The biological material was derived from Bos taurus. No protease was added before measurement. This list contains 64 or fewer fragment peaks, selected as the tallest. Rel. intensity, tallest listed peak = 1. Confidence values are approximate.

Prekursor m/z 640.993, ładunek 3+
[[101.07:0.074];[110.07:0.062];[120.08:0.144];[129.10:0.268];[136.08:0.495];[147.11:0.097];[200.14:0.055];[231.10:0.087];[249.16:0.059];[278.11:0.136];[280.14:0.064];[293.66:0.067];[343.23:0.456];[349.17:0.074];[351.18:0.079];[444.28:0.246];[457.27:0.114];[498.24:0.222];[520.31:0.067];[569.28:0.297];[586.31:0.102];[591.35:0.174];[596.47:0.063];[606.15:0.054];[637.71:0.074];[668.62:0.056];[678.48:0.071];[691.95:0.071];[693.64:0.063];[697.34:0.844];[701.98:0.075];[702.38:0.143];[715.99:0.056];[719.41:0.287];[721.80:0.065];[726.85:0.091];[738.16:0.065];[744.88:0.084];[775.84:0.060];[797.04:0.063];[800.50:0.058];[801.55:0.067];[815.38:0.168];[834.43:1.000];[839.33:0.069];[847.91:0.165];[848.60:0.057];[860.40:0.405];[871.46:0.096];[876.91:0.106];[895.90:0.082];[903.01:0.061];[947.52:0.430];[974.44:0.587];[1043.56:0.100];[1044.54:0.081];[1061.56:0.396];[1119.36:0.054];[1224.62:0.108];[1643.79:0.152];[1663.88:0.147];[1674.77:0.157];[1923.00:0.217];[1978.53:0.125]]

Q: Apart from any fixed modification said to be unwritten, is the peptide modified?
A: No, none to report.

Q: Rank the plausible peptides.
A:
1. AAHAFAQYNLDQFTPVK - 99%

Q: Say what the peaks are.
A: 147.11 = y1, 343.23 = y3, 444.28 = y4, 591.35 = y5, 719.41 = y6, 834.43 = y7, 947.52 = y8, 1061.56 = y9, 1224.62 = y10, 280.14 = b3, 351.18 = b4, 498.24 = b5, 569.28 = b6, 697.34 = b7, 349.17 = b7++, 860.40 = b8, 974.44 = b9, 129.10 = y1-H2O, 702.38 = y6-NH3, 1044.54 = y9-NH3, 278.11 = internal YN, 101.07 = imm. Q, 110.07 = imm. H, 120.08 = imm. F, 136.08 = imm. Y

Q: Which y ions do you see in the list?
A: y1, y3, y4, y5, y6, y7, y8, y9 and y10.

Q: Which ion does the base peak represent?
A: m/z 834.43 = y7; the last 7 residues (DQFTPVK), charge 1+.

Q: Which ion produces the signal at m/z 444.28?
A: m/z 444.28: y4, the last 4 residues (TPVK), charge 1+.

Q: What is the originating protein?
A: F-actin-capping protein subunit alpha-2 (CAPZA2, Q5E997), residues 50 to 66.